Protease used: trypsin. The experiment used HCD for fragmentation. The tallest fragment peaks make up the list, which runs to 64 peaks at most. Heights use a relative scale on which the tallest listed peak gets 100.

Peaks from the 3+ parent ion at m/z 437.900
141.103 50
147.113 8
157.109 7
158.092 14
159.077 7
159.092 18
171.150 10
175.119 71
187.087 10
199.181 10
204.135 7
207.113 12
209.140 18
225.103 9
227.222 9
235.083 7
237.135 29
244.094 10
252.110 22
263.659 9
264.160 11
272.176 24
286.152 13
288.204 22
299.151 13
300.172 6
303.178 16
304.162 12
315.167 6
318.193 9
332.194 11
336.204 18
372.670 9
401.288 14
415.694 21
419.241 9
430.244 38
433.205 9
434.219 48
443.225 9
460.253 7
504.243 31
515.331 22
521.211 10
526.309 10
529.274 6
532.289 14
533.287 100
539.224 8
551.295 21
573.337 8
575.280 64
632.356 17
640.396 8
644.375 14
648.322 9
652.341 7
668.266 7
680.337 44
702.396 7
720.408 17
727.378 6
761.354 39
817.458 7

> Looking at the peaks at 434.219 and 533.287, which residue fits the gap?
For a gap of 99.068, the match is valine (V), with residue mass 99.068.

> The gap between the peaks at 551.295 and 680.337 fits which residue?
That is a gap of 129.042, so it matches glutamate (E) (residue mass 129.043).

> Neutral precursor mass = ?
1310.678 Da, calculated as (m/z − 1.00728) × 3.

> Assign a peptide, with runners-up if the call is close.
HVVTNEVVMQR (confident, 99%)

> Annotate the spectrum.
ion	m/z
y1-H2O	157.11
y1-NH3	158.09
y1	175.12
a2	209.14
b2	237.14
y2-NH3	286.15
y2	303.18
internal VTN	315.17
b3-H2O	318.19
b3	336.20
b4-H2O	419.24
y3	434.22
y9-H2O++	529.27
y4	533.29
b5	551.30
y5	632.36
a6	652.34
b6	680.34
Looks chimeric with: RFVEIGR (2+), giving b4 532.29, y5 573.34, b6 702.40, y6 720.41